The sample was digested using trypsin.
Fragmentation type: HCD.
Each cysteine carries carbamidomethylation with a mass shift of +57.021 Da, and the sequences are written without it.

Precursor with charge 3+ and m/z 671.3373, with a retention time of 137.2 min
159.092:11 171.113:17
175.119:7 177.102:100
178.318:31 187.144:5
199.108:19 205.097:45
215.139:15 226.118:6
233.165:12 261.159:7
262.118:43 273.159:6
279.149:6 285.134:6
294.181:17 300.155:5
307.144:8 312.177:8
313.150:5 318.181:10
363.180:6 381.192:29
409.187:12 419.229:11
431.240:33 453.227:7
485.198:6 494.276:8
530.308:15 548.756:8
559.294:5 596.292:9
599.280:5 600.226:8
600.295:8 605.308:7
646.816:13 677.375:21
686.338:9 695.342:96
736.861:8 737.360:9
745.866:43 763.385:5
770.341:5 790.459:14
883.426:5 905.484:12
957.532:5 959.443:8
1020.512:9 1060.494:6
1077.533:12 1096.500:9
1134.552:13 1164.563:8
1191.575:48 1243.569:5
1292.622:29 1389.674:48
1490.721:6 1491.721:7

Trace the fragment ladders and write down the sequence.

Since the precursor at m/z 671.3373 has charge 3+, its neutral mass is 2010.990 Da.

y ions in order from the C-terminus, measured from water plus a proton (19.018):
y2 294.181: +275.163 = possibly F + K (order not shown)
y3 431.240: +137.059 = H
y4 530.308: +99.068 = V
y5 677.375: +147.067 = F
y6 790.459: +113.084 = L/I
y7 905.484: +115.025 = D
y8 1020.512: +115.028 = D
y9 1077.533: +57.021 = G
y10 1134.552: +57.019 = G
y11 1191.575: +57.023 = G
y12 1292.622: +101.047 = T
y13 1389.674: +97.052 = P
y14 1490.721: +101.047 = T
How far from the last y ion to MH+? 521.28 = an unresolved gap

The b-ion series, read from the N-terminus, with a start of 1.007 (one proton):
b2 205.097: +204.090 = possibly F + G (order not shown)
b3 262.118: +57.021 = G
b4 409.187: +147.069 = F

Between the cleavages of b 409.187 and y 1490.721, by the precursor mass: 113.10 = L/I

Together the steps give [gap 204.090]GFLTPTGGGDDLFVH[gap 275.163], with each open stretch written as its mass. L stands for leucine or isoleucine, which have the same mass.

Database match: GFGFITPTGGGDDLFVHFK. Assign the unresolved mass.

204.090: GF, 204.090 by calculation
275.163: FK, 275.163 by calculation
The peptide's calculated mass is 2010.984 Da.

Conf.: very high, 99%
Peak assignments:
  294.181 y2
  431.240 y3
  530.308 y4
  677.375 y5
  790.459 y6
  905.484 y7
  1020.512 y8
  1077.533 y9
  1134.552 y10
  1191.575 y11
  596.292 y11^2
  1292.622 y12
  646.816 y12^2
  1389.674 y13
  695.342 y13^2
  1490.721 y14
  745.866 y14^2
  205.097 b2
  262.118 b3
  409.187 b4
  686.338 y13-H2O^2
  736.861 y14-H2O^2
  605.308 b6-H2O
  177.102 a2
  381.192 a4
  171.113 int(TP-CO)
  187.144 int(IT-CO)
  199.108 int(TP)
  215.139 int(IT)
  233.165 int(FI-CO)
  261.159 int(FI)
  285.134 int(HF)
  300.155 int(TPT)
  313.150 int(PTGG)
  318.181 int(GFI)
  419.229 int(GFIT)
  485.198 int(PTGGGD)
  737.360 y14-H2O^2 isotope
  1491.721 y14 isotope